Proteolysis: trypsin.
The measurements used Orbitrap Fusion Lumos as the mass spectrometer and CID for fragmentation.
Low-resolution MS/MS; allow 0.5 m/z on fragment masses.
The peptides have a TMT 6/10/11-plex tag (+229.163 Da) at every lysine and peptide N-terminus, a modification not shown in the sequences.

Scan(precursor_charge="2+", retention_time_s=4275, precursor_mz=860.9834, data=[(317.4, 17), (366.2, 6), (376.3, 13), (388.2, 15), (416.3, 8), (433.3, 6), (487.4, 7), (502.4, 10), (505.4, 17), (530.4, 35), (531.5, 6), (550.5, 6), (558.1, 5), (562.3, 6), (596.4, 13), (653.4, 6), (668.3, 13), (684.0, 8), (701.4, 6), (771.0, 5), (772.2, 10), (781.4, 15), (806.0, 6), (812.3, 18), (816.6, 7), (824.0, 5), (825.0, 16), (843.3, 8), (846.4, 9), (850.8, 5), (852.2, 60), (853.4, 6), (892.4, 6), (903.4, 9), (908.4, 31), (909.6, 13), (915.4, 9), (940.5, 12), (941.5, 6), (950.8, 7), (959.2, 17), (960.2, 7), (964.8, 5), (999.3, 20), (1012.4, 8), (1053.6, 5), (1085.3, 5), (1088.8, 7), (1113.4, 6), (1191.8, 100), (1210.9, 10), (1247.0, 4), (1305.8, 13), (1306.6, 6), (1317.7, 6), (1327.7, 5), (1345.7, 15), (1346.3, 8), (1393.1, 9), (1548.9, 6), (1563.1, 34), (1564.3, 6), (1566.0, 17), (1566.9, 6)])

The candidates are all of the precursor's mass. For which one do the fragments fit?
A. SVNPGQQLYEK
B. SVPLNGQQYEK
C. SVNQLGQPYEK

A, namely SVNPGQQLYEK. The b and y ions that match come to 17 for A, 9 for B and 14 for C.

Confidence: 0.99
Marked peaks: 376.3 -> y1 | 505.4 -> y2 | 668.3 -> y3 | 781.4 -> y4 | 909.6 -> y5 | 1191.8 -> y8 | 596.4 -> y8 2+ | 1305.8 -> y9 | 653.4 -> y9 2+ | 317.4 -> b1 | 416.3 -> b2 | 530.4 -> b3 | 812.3 -> b6 | 940.5 -> b7 | 1053.6 -> b8 | 1345.7 -> b10 | 487.4 -> y2-H2O | 1327.7 -> b10-H2O | 388.2 -> a2 | 502.4 -> a3 | 1317.7 -> a10 | 852.2 -> precursor-H2O 2+ | 531.5 -> b3 iso1 | 941.5 -> b7 iso1 | 1306.6 -> y9 iso1